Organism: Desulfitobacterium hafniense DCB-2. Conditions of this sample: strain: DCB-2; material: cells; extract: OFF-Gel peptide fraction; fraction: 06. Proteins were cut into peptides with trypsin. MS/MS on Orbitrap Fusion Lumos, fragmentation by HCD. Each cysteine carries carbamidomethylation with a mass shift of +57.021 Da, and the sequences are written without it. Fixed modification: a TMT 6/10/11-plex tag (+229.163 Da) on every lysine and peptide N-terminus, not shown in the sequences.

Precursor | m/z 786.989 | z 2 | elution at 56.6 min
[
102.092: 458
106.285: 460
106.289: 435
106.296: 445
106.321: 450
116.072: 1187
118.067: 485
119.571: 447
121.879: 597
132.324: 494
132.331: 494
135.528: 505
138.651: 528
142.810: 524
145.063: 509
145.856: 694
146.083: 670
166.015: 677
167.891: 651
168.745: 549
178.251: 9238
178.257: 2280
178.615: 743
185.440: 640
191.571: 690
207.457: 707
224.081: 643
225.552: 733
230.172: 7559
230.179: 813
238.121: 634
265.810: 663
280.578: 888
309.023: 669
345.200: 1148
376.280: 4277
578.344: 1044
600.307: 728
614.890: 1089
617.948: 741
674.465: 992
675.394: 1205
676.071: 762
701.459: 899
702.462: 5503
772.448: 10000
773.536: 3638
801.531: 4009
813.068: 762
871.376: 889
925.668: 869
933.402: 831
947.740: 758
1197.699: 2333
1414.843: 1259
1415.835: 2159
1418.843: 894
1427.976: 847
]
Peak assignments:
| m/z | ion |
|---|---|
| 376.280 | y1 +K |
| 578.344 | y3 +SD |
| 675.394 | y4 +P |
| 772.448 | y5 +P |
| 614.890 | y7^2 +KV |
| 345.200 | b1 +D |
| 702.462 | b2 +K |
| 801.531 | b3 +V |
| 1197.699 | b7 |
| 674.465 | a2 |
| 773.536 | a3 |
| 230.172 | whole tag |
Interpretation: DKVPPSDK (near certain)
Modified residues: only the fixed ones
Calculated mass: 1571.9491 Da
Share of listed intensity explained: 50%
Source protein: Ni/Fe-hydrogenase, b-type cytochrome subunit (Dhaf_2741, B8FWF5)
Organism: Desulfitobacterium hafniense
Observed mass: 1571.963 Da
Order not shown by the fragments: S6-D7